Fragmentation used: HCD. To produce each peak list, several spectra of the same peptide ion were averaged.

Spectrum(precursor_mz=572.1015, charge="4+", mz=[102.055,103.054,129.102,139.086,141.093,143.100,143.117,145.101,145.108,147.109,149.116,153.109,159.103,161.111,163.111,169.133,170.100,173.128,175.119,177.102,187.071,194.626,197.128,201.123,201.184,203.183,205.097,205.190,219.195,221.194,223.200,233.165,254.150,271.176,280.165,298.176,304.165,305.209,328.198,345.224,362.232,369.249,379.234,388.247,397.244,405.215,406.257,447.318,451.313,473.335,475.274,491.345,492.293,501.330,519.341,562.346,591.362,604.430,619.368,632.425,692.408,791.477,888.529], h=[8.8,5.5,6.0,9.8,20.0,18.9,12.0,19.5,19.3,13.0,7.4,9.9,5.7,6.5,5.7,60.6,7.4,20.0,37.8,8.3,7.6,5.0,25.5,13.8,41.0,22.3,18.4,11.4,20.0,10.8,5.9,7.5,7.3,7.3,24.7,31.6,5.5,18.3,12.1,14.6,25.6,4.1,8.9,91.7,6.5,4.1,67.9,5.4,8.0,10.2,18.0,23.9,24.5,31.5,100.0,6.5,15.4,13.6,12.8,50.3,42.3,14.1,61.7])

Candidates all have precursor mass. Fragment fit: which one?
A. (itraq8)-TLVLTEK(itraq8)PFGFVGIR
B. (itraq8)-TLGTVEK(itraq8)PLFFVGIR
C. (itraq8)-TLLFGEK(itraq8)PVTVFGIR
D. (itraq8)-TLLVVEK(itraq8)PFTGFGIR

C, namely (itraq8)-TLLFGEK(itraq8)PVTVFGIR. Matching b and y ions: 5 for A, 5 for B, 10 for C and 6 for D.

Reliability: confident
Annotation: 519.34 = b_2, 406.26 = b_1, 888.53 = y_8, 169.13 = int PV-CO, 632.43 = b_3, 692.41 = y_6, 175.12 = y_1, 298.18 = int PVT, 501.33 = b_2-H2O, 197.13 = int PV, 280.17 = int PVT-H2O, 492.29 = y_4, 491.35 = a_2, 173.13 = int VT-CO, 205.10 = int FG, 305.21 = intact tag, 591.36 = y_5, 345.22 = y_3, 791.48 = y_7, 201.12 = int VT, 604.43 = a_3, 619.37 = int GEK(itraq8), 328.20 = y_3-NH3, 102.06 = Imm-E, 177.10 = int FG-CO, 187.07 = int GE, 271.18 = y_2-NH3, 397.24 = int PVTV, 562.35 = int EK(itraq8), 304.17 = int VFG, 405.22 = int TVFG